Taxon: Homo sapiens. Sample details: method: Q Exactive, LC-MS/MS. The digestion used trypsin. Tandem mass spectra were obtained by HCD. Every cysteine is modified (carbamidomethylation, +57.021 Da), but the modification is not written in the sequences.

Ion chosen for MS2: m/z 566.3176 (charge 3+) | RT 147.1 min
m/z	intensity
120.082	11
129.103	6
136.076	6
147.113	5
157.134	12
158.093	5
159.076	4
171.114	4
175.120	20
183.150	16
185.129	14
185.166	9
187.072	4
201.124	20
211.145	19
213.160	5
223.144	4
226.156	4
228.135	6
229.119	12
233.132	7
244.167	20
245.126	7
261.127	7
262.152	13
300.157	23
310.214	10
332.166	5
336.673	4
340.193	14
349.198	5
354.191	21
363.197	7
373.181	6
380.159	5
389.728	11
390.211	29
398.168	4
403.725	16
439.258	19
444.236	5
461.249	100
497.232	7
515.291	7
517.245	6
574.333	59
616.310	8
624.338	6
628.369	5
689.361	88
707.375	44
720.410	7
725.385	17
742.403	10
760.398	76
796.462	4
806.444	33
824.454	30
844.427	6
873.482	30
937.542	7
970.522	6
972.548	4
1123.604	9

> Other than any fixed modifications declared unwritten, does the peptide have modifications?
The answer is no.

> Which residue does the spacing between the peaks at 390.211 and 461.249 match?
The observed gap, 71.038, agrees with the residue mass of alanine (A), 71.037.

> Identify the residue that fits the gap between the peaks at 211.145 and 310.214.
Here the gap is 99.069, a match for valine (V) with its residue mass of 99.068.

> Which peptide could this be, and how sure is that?
PLVEQGTVLADIAQSR (confident, 99%)

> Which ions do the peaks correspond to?
175.120 (y1 +R), 262.152 (y2 +S), 390.211 (y3 +Q), 461.249 (y4 +A), 574.333 (y5 +I), 689.361 (y6 +D), 760.398 (y7 +A), 873.482 (y8 +L), 972.548 (y9 +V), 211.145 (b2 +PL), 310.214 (b3 +V), 439.258 (b4 +E), 624.338 (b6 +QG), 725.385 (b7 +T), 824.454 (b8 +V), 937.542 (b9 +L), 1123.604 (b11 +AD), 158.093 (y1-NH3), 245.126 (y2-NH3), 373.181 (y3-NH3), 336.673 (y6-NH3^2), 707.375 (b7-H2O), 806.444 (b8-H2O), 183.150 (a2), 796.462 (a8), 157.134 (internal-LA-CO), 159.076 (internal-GT), 185.129 (internal-LA), 185.166 (internal-LV-CO), 187.072 (internal-AD), 201.124 (internal-TV), 213.160 (internal-LV), 229.119 (internal-VE), 300.157 (internal-LAD)

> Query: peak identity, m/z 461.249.
The identity of the m/z 461.249 peak is y4: the last 4 residues (AQSR), charge 1+.

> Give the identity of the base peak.
Ion: y4. m/z: 461.249. Corresponds to the last 4 residues (AQSR), charge 1+.

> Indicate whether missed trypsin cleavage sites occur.
None were missed.

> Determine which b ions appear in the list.
b2, b3, b4, b6, b7, b8, b9 and b11.